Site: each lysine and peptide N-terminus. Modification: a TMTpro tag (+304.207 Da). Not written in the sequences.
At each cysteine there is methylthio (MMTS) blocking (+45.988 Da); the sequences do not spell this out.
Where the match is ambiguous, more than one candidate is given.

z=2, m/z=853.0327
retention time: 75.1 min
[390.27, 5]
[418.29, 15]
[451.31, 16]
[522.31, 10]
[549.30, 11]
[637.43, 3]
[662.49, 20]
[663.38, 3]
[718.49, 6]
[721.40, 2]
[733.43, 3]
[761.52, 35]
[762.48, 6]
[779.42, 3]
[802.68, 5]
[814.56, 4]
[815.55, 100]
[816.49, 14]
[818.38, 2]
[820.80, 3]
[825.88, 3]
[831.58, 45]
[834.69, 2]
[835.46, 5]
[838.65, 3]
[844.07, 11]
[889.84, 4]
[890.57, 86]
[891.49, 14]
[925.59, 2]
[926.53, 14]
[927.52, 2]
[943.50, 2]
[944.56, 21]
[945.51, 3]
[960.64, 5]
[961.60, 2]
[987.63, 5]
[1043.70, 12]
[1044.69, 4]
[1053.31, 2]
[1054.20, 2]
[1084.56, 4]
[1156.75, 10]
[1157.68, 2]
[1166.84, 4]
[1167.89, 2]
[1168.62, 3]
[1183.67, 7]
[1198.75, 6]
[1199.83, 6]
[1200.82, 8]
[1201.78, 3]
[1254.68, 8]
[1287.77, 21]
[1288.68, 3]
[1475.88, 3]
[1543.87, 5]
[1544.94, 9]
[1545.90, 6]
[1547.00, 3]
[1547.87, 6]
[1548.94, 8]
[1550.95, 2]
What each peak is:
a1: 390.27
b1: 418.29
y1: 451.31
y2: 522.31
b2: 549.30
b3: 662.49
b3+i: 663.38
y4: 718.49
a4: 733.43
b4: 761.52
b4+i: 762.48
y5: 815.55
y5+i: 816.49
parent-18^2: 844.07
b5: 890.57
b5+i: 891.49
y6-18: 926.53
y6: 944.56
y6+i: 945.51
b6: 987.63
y7: 1043.70
y7+i: 1044.69
b7: 1084.56
y8: 1156.75
y8+i: 1157.68
b8: 1183.67
b9: 1254.68
y9: 1287.77
y9+i: 1288.68
Candidate sequences:
1) IMLVEPPVAK | very high
PTMs: only the fixed ones | Error: +0.2 ppm | Intensity explained: 73% | Bond coverage: 9 of 9 | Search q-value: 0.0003 | Taxon: Homo sapiens

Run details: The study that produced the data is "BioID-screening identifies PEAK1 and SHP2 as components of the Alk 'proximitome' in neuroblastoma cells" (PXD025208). Species of origin: Homo sapiens. Proteins were cut into peptides with trypsin. Acquired on Orbitrap Fusion Lumos with CID. Fragments were measured at unit resolution, so match them within 0.5 m/z.